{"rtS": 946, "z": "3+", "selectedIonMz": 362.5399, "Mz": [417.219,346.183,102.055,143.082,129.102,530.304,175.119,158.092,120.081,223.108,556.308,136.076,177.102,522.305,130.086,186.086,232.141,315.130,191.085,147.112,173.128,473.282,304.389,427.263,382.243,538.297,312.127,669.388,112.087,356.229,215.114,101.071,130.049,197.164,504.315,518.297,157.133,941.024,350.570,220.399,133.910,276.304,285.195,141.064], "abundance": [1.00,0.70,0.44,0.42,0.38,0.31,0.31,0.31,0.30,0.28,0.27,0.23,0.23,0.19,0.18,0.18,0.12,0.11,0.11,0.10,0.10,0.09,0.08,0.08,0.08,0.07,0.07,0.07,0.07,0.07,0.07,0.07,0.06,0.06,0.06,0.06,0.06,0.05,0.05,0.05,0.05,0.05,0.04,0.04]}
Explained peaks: y1+ = 175.119; y2+ = 232.141; y3+ = 346.183; y4+ = 417.219; y5+ = 530.304; b3+ = 356.229; b4+ = 427.263; b5+ = 556.308; b6+ = 669.388; y1-NH3+ = 158.092; y2-NH3+ = 215.114; b5-H2O+ = 538.297; internal-NA = 186.086; internal-NAE = 315.130; imm E = 102.055; imm R-NH3 = 112.087
Proposed sequence: KLNAEIANGR (about even, 50%); alternatively KLNAELANGR (about even, 50%)
Measured neutral mass: 1084.598 Da

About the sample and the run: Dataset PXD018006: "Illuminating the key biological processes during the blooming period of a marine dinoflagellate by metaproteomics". The material is from Prorocentrum donghaiense. Conditions of this sample: material: cells (field phytoplankton); setting: coastal sea, dinoflagellate bloom area; extract: tryptic peptides, high-pH reversed-phase fraction. Protease used: trypsin. Note that the data were acquired on Q Exactive HF with HCD fragmentation.